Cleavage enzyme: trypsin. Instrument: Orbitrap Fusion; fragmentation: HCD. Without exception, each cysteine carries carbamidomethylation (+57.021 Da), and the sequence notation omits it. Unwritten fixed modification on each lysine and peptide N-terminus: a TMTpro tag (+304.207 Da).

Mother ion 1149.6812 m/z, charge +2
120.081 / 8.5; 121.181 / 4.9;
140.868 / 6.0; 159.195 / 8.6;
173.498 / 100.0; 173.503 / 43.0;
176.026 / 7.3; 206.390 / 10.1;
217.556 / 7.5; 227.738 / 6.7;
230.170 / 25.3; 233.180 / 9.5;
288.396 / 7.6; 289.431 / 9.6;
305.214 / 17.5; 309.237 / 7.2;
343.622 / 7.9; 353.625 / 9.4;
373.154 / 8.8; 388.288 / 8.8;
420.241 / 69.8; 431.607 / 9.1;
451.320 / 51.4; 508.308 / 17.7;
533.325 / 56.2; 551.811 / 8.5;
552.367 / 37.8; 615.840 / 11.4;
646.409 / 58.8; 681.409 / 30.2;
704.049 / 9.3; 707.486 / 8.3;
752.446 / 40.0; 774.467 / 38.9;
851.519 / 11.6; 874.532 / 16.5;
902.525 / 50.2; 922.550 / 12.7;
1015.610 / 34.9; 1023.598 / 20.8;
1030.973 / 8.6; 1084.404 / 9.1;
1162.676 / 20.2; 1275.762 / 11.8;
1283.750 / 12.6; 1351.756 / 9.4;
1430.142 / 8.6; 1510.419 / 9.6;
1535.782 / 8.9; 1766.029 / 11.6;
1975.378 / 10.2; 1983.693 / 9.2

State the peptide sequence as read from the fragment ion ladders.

The neutral mass of the precursor (m/z 1149.6812, 2+) is 2297.348 Da.

y series, reading in from the C-terminus, initial value water plus a proton (19.018):
y1 451.320: +432.302 = K(+304.21)
y2 552.367: +101.047 = T
y3 681.409: +129.042 = E
y4 752.446: +71.037 = A
y5 851.519: +99.073 = V
y6 922.550: +71.031 = A
y7 1023.598: +101.048 = T
y9 1283.750: +260.152 = a gap that may be F + L/I (this step gives no order)
y(n) 1766.029: +482.279 = an open gap
Gap between the last y ion and the whole peptide (MH+): 532.33 = a gap that may be D + L/I, or E + V, after taking off the terminal +304.21 (this step gives no order)

b series from the N-terminal end, starting value H+ (1.007):
b1 420.241: +419.234 = D with the terminal +304.21
b2 533.325: +113.084 = L/I
b3 646.409: +113.084 = L/I
b4 774.467: +128.058 = Q
b5 902.525: +128.058 = Q
b6 1015.610: +113.085 = L/I
b7 1162.676: +147.066 = F
b8 1275.762: +113.086 = L/I

For the matched peptide, DILQQLFITAVAETK, the calculated mass is 2297.349 Da. Telling L from I takes more than these masses.

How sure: 99%
What each peak is: 120.081 -> imm. F; 305.214 -> cleaved tag; 420.241 -> b1; 451.320 -> y1; 533.325 -> b2; 552.367 -> y2; 646.409 -> b3; 681.409 -> y3; 752.446 -> y4; 774.467 -> b4; 851.519 -> y5; 874.532 -> a5; 902.525 -> b5; 922.550 -> y6; 1015.610 -> b6; 1023.598 -> y7; 1162.676 -> b7; 1275.762 -> b8; 1283.750 -> y9; 1766.029 -> y13